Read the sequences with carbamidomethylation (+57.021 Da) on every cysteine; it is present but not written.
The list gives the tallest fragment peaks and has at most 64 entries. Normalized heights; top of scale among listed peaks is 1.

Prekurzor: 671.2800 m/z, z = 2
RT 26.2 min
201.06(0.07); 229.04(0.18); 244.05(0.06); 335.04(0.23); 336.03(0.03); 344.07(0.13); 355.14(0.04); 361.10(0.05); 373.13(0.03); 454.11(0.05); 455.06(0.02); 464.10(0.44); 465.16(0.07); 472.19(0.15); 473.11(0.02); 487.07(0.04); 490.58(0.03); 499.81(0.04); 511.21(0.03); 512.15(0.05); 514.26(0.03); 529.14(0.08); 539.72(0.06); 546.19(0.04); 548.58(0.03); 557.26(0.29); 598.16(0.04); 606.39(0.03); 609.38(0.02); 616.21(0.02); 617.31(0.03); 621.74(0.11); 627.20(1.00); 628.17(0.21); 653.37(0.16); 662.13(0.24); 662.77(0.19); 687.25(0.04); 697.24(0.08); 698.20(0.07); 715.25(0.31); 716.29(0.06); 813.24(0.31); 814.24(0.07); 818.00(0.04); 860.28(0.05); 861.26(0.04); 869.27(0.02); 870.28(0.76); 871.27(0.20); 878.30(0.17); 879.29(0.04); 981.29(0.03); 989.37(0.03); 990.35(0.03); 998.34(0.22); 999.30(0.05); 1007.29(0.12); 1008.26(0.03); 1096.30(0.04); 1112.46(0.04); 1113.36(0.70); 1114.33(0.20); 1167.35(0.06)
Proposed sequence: VEDQGWYECR
Probability: 99%
Also possible: none close
Modified residues: only the fixed ones | Theoretical neutral mass: 1340.5456 Da | Mass error: -0.1 ppm | Matched intensity: 85% | Precursor neutral mass: 1340.545 Da
Peak labels:
627.20	y4
870.28	y6
1113.36	y8
464.10	y3
813.24	y5
715.25	b6
557.26	y8(2+)
662.13	parent-H2O(2+)
335.04	y2
998.34	y7
628.17	y4 isotope
871.27	y6 isotope
1114.33	y8 isotope
229.04	b2
878.30	b7
472.19	b4
344.07	b3
1007.29	b8
621.74	y9(2+)
529.14	b5
697.24	b6-H2O
814.24	y5 isotope
465.16	y3 isotope
201.06	a2
716.29	b6 isotope
1167.35	b9
999.30	y7 isotope
512.15	b5-NH3
860.28	b7-H2O
454.11	b4-H2O
879.29	b7 isotope
1096.30	y8-NH3
499.81	y7(2+)
687.25	a6
1008.26	b8 isotope
989.37	b8-H2O
981.29	y7-NH3
511.21	b5-H2O
473.11	b4 isotope

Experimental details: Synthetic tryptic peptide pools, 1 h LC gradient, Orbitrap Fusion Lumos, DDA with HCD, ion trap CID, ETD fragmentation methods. Conditions of this sample: run type: standard; material: synthetic tryptic peptide pool. Peptides were fragmented with CID. Fragment tolerance: 0.5 m/z. No biological sample was used; the peptides were synthesised.